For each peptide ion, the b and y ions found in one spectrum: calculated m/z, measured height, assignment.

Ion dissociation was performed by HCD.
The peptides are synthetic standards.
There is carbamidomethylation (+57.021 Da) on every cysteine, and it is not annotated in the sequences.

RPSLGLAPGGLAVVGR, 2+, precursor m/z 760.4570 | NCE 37
175.119 <100> y1
232.140 <14> y2
341.193 <7> b3
453.761 <14> b10(2+)
454.277 <14> b4
510.303 <14> b11(2+)
545.822 <21> b12(2+)
624.383 <7> b6
695.420 <50> b7
825.494 <50> y9
849.494 <7> b9
896.531 <29> y10
906.516 <50> b10
1066.637 <29> y12
1090.637 <43> b12
1179.721 <14> y13
1189.705 <21> b13
1266.753 <21> y14
1345.795 <21> b15
1363.806 <57> y15

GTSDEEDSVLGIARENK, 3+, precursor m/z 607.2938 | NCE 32
131.081 <42> y2(2+)
147.113 <7> y1
159.076 <32> b2
261.156 <11> y2
309.172 <2> y5(2+)
361.135 <3> b4
365.714 <2> y6(2+)
390.198 <2> y3
394.225 <13> y7(2+)
450.767 <23> y8(2+)
490.178 <2> b5
500.301 <6> y9(2+)
543.817 <25> y10(2+)
546.299 <8> y4
601.330 <40> y11(2+)
617.337 <30> y5
665.852 <53> y12(2+)
730.373 <50> y13(2+)
787.442 <80> y7
787.886 <51> y14(2+)
831.402 <100> y15(2+)
900.526 <56> y8
999.595 <6> y9
1086.627 <8> y10
1201.654 <7> y11

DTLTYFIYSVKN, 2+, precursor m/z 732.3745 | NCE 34
133.061 <15> y1
217.082 <62> b2
261.156 <100> y2
330.166 <15> b3
431.214 <28> b4
447.256 <39> y4
594.277 <7> b5
610.320 <47> y5
741.345 <6> b6
854.429 <2> b7
870.472 <34> y7
1033.535 <27> y8
1134.583 <24> y9
1247.667 <5> y10

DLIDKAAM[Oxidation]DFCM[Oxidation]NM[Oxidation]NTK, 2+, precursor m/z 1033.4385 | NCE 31
147.113 <8> y1
229.118 <100> b2
248.160 <8> y2
342.202 <42> b3
362.203 <8> y3
457.229 <33> b4
623.282 <17> y5
656.361 <92> b6
727.398 <33> b7
805.328 <42> y13(2+)
862.841 <17> y14(2+)
874.434 <33> b8
919.383 <17> y15(2+)
930.348 <17> y7
975.925 <17> y16(2+)
989.461 <42> b9
1077.416 <33> y8
1192.443 <42> y9
1339.479 <17> y10
1410.516 <17> y11
1481.553 <17> y12

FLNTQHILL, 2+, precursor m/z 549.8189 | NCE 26
132.102 <10> y1
245.186 <20> y2
261.160 <47> b2
358.270 <1> y3
371.188 <9> b6(2+)
375.203 <8> b3
427.730 <24> b7(2+)
476.250 <7> b4
484.272 <12> b8(2+)
495.329 <11> y4
604.309 <2> b5
623.388 <5> y5
724.435 <17> y6
741.368 <20> b6
838.478 <100> y7
854.452 <38> b7
951.562 <14> y8
967.536 <14> b8

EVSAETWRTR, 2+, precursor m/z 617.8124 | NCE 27
175.119 <25> y1
229.118 <18> b2
276.167 <9> y2
316.150 <5> b3
360.201 <29> y5(2+)
387.187 <3> b4
424.722 <3> y6(2+)
432.268 <4> y3
460.241 <10> y7(2+)
503.757 <40> y8(2+)
516.230 <5> b5
553.291 <100> y9(2+)
719.395 <13> y5
848.437 <3> y6
919.474 <4> y7
959.458 <7> b8
1006.506 <17> y8
1060.506 <12> b9

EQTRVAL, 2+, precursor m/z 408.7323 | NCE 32
132.102 <60> y1
203.139 <18> y2
258.108 <3> b2
343.185 <1> b6(2+)
458.309 <19> y4
515.257 <13> b4
559.356 <100> y5
614.326 <7> b5
685.363 <9> b6
687.415 <13> y6

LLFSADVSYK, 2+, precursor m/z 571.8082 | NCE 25
227.175 <57> b2
310.176 <1> y2
374.244 <4> b3
397.208 <4> y3
458.724 <16> y8(2+)
461.276 <1> b4
496.277 <3> y4
515.266 <2> y9(2+)
611.304 <5> y5
682.341 <11> y6
769.373 <30> y7
916.441 <100> y8
1029.525 <6> y9

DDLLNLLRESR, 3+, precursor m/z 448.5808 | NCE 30
175.119 <4> y1
231.061 <13> b2
262.151 <16> y2
274.151 <1> y4(2+)
330.693 <3> y5(2+)
344.145 <4> b3
387.235 <7> y6(2+)
391.194 <2> y3
444.257 <51> y7(2+)
500.799 <100> y8(2+)
557.341 <70> y9(2+)
614.854 <9> y10(2+)

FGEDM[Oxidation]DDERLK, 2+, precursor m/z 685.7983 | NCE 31
147.113 <40> y1
205.097 <64> b2
260.197 <11> y2
334.140 <28> b3
416.298 <20> y3
449.167 <36> b4
461.719 <11> y7(2+)
519.232 <30> y8(2+)
545.341 <54> y4
556.203 <11> b9(2+)
583.753 <37> y9(2+)
596.202 <5> b5
612.264 <100> y10(2+)
660.367 <41> y5
711.229 <8> b6
775.394 <45> y6
826.256 <10> b7
922.430 <39> y7
1037.457 <38> y8
1111.400 <8> b9
1223.521 <18> y10
1224.484 <15> b10

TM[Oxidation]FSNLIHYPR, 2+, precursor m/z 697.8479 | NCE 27
175.119 <5> y1
249.090 <47> b2
272.172 <65> y2
396.159 <17> b3
435.235 <66> y3
572.294 <69> y4
573.806 <48> y9(2+)
647.324 <23> y10(2+)
685.378 <49> y5
710.318 <20> b6
798.462 <19> y6
823.402 <6> b7
912.505 <27> y7
960.461 <28> b8
999.537 <51> y8
1123.524 <31> b9
1146.605 <100> y9

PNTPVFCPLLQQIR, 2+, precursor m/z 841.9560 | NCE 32
175.119 <11> y1
212.103 <71> b2
288.203 <4> y2
313.151 <64> b3
410.203 <3> b4
416.262 <9> y3
434.274 <5> y7(2+)
509.272 <7> b5
514.289 <4> y8(2+)
544.320 <15> y4
587.824 <2> y9(2+)
656.340 <3> b6
657.404 <11> y5
685.884 <26> y11(2+)
736.408 <9> y12(2+)
770.488 <5> y6
816.371 <3> b7
867.541 <100> y7
1027.572 <59> y8
1174.640 <68> y9
1273.708 <14> y10
1370.761 <93> y11
1471.809 <10> y12
1585.852 <2> y13

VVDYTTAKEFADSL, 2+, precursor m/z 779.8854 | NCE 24
132.102 <14> y1
199.144 <92> b2
219.134 <75> y2
314.171 <90> b3
334.161 <23> y3
405.198 <11> y4
477.234 <22> b4
552.266 <10> y5
577.790 <3> b10(2+)
578.282 <22> b5
613.309 <3> b11(2+)
623.304 <2> y11(2+)
670.822 <36> b12(2+)
679.330 <9> b6
680.817 <2> y12(2+)
681.309 <8> y6
714.338 <40> b13(2+)
730.351 <4> y13(2+)
750.367 <15> b7
809.404 <34> y7
878.462 <5> b8
880.441 <34> y8
981.489 <59> y9
1007.504 <19> b9
1082.536 <73> y10
1154.573 <29> b10
1225.610 <31> b11
1245.600 <29> y11
1340.637 <41> b12
1360.627 <100> y12
1427.669 <8> b13
1459.695 <4> y13

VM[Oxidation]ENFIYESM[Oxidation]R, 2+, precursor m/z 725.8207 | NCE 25
175.119 <4> y1
247.111 <50> b2
322.154 <4> y2
376.154 <19> b3
409.186 <26> y3
490.197 <15> b4
538.229 <30> y4
602.769 <2> y9(2+)
637.265 <23> b5
676.286 <25> y10(2+)
701.292 <100> y5
750.349 <16> b6
814.376 <56> y6
913.412 <4> b7
961.445 <29> y7
1042.455 <3> b8
1075.488 <27> y8
1204.530 <83> y9
1351.566 <2> y10